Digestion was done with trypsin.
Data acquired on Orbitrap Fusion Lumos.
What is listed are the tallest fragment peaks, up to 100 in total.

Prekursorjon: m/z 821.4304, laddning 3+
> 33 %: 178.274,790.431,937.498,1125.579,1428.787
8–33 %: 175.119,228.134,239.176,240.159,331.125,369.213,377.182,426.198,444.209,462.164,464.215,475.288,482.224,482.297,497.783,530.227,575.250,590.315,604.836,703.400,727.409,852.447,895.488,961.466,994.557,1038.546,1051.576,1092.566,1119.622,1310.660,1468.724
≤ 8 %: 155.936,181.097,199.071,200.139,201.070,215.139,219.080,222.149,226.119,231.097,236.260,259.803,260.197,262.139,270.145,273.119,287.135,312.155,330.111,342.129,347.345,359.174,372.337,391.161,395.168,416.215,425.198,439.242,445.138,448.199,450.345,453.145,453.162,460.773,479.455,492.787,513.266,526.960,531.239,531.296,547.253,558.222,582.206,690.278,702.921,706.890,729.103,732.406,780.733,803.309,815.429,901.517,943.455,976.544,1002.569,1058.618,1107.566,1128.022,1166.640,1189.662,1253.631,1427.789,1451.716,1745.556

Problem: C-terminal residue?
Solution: K, lysine.

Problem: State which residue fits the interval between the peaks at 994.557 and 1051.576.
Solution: A residue mass of 57.021, that of glycine (G), matches the observed gap of 57.019.

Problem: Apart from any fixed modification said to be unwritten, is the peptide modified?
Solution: No modifications to list.

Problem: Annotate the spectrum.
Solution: 260.197: y(2)+ +IK; 475.288: y(4)+ +NT; 590.315: y(5)+ +D; 703.400: y(6)+ +I; 790.431: y(7)+ +S; 937.498: y(8)+ +F; 1038.546: y(9)+ +T; 1125.579: y(10)+ +S; 1253.631: y(11)+ +Q; 1310.660: y(12)+ +G; 1468.724: y(14)+ +GT; 482.297: b(5)+; 895.488: b(9)+; 994.557: b(10)+ +V; 1051.576: b(11)+ +G; 1107.566: y(10)-H2O+; 976.544: b(10)-H2O+; 815.429: parent-H2O+++; 270.145: int APT; 273.119: int GQS; 287.135: int TGQ; 331.125: int DNT; 369.213: int PTVA; 416.215: int TTNV; 444.209: int IDNT; 464.215: int QSTF; 513.266: int PTTNV

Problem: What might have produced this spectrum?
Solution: IPTVAPTTNVGTGQSTFSIDNTIK
Assignment confidence: confident
Also possible: none

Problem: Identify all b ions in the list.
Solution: b5, b9, b10 and b11.

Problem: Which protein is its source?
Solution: Origin recognition complex subunit 4 (ORC4, P54791), residues 426 to 449.